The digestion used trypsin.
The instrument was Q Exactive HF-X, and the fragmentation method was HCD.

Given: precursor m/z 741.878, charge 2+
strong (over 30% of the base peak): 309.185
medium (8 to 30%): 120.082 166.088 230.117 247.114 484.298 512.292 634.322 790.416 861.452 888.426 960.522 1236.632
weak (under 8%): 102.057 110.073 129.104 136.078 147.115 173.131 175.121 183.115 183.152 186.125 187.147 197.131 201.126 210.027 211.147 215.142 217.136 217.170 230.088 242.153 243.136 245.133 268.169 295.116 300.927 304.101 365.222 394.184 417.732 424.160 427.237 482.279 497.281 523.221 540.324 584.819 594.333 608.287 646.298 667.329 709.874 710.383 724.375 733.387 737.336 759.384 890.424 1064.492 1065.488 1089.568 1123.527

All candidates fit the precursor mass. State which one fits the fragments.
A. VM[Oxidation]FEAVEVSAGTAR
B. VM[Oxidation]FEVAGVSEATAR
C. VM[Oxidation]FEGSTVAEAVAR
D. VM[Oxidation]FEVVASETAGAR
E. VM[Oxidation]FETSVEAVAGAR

B, which is VM[Oxidation]FEVAGVSEATAR. Ion types: b and y; matched: 8 for A, 11 for B, 7 for C, 8 for D and 7 for E.

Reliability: 0.99
Assigned peaks:
102.057,Imm-E
120.082,Imm-F
175.121,y1
183.115,b2-CH4SO
247.114,b2
394.184,b3
424.160,int(M[Oxidation]FE)
523.221,b4
634.322,y6
709.874,parent-CH4SO²⁺
733.387,y7
790.416,y8
861.452,y9
960.522,y10
1089.568,y11
1236.632,y12